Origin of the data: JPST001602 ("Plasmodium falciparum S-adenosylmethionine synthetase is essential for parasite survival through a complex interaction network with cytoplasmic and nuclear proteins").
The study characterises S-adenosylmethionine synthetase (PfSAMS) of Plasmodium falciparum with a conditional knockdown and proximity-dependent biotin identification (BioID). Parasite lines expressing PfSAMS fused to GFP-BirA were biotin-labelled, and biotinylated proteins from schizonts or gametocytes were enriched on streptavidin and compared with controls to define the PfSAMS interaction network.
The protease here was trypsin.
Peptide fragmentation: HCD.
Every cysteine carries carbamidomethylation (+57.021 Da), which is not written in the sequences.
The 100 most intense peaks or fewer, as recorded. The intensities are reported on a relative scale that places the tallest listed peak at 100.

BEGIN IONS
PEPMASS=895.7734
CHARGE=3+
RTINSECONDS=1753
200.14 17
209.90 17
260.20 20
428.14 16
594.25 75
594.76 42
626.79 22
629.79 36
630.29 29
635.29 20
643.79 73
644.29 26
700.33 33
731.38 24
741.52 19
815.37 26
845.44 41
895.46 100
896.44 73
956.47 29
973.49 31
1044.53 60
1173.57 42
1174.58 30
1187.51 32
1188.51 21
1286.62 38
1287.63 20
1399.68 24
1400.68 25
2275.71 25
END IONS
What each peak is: y2 (260.20), b9^2+ (594.25), b9^2+ 13C (594.76), b10^2+ (643.79), b10^2+ 13C (644.29), b11^2+ (700.33), b6 (815.37), y7 (845.44), y8-17 (956.47), y8 (973.49), y9 (1044.53), y10 (1173.57)
Proposed peptide: (ac)-SKEQYHDQEVLLEAQNNDEILK
Confidence: 0.90
Mods: acetylation on the N-terminus
Elemental formula: C115H181N31O43
Calculated mass: 2684.2930 Da
Bond coverage: 9 of 21
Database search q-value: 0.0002
Observed mass: 2684.298 Da
Stretches of unproven order: S1-H6, D7-E9, N16-I20, L21-K22